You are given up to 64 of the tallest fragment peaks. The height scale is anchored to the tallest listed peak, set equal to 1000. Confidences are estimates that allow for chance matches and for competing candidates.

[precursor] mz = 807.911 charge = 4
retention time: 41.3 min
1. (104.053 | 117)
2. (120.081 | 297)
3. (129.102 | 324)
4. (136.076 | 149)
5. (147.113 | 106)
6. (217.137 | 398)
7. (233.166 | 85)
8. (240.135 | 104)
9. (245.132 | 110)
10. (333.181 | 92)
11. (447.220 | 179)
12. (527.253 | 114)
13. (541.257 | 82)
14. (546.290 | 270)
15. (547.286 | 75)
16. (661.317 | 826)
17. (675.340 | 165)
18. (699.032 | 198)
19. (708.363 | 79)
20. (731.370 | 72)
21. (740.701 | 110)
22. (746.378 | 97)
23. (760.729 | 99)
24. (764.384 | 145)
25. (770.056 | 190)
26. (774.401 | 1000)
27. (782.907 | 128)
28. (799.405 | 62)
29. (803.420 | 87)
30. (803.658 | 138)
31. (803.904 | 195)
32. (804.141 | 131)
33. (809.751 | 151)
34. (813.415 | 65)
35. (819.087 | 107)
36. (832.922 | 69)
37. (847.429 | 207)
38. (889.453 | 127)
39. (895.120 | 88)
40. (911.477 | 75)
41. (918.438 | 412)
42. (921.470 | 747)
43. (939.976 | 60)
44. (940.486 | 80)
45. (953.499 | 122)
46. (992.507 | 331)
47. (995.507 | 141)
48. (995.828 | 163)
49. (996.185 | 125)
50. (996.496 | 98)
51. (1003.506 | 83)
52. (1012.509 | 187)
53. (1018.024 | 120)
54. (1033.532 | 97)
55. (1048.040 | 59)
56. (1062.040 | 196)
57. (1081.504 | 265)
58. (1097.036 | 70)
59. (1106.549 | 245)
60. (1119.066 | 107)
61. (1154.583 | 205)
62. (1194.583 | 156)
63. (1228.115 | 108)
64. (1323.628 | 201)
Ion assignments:
104.05,M immonium
120.08,F immonium
129.10,y1-H2O
136.08,Y immonium
147.11,y1
217.14,a2
245.13,b2
333.18,y3
447.22,y4
541.26,b9++
546.29,y5
661.32,y6
675.34,b17+++
708.36,b18+++
746.38,b19+++
770.06,b20+++
774.40,y7
782.91,b13++
803.66,precursor-NH3++++
803.90,precursor-NH3++++ isotope
819.09,b21+++
847.43,b14++
889.45,y16++
895.12,b23+++
911.48,b15++
918.44,b8
921.47,y8
953.50,y17++
992.51,y9
995.51,y26+++
1003.51,b17-H2O++
1012.51,b17++
1018.02,y18++
1062.04,b18++
1081.50,b9
1106.55,y10
1119.07,b19++
1154.58,b20++
1194.58,b10
1228.12,b21++
1323.63,b11
Best hit: MITDRVSDYLEKIEKSDVNAFIDVNGEK, 0.99
Mods: none; Monoisotopic mass: 3227.6020 Da; Bonds covered: 19 of 27; Organism: Methanococcus maripaludis; Measured neutral mass: 3227.615 Da

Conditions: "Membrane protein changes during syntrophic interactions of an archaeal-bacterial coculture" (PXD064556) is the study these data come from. The study covers Nitratidesulfovibrio vulgaris str. Hildenborough and Methanococcus maripaludis S2. Proteins were digested with trypsin. The mass spectrometer used was Orbitrap Exploris 480, with HCD as the fragmentation method.